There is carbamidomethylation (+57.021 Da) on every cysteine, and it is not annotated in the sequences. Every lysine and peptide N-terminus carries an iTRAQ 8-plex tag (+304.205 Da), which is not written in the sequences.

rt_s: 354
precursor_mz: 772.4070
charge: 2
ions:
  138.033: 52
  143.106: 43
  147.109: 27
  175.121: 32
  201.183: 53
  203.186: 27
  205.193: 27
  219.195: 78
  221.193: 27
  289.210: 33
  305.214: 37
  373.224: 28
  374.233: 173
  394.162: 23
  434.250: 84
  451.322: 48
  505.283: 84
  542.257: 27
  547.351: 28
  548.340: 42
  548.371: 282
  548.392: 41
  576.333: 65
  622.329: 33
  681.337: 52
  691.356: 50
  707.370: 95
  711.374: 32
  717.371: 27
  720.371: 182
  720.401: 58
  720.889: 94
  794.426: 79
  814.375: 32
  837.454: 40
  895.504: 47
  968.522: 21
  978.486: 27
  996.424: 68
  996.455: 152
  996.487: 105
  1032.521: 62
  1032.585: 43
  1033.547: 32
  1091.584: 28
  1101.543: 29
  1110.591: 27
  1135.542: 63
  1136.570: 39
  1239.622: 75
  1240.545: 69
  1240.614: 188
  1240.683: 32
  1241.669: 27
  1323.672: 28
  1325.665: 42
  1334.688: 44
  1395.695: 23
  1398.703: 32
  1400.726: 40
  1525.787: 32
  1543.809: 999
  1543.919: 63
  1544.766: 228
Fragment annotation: 451.322 -> y1 +K | 548.371 -> y2 +P | 837.454 -> y5 +SSD | 1110.591 -> y8 +AAM | 434.250 -> b1 +E | 505.283 -> b2 +A | 576.333 -> b3 +A | 707.370 -> b4 +M | 996.455 -> b7 +SSD | 548.340 -> a3 | 305.214 -> intact tag
First choice: EAAMSSDPK
Certainty: 99%
Chemical formula: C51[13C]14H110N16[15N]2O22S
Precursor error: -11.6 ppm
Precursor neutral mass: 1542.799 Da
Stretches of unproven order: S5-D7

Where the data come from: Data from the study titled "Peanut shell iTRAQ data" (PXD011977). Source organism: Arachis hypogaea. The sample: run type: fraction series; material: shell; extract: high-pH reversed-phase peptide fraction; itraq channels: mixed treatment conditions. The peptides result from digestion with trypsin. Instrument = TripleTOF 5600.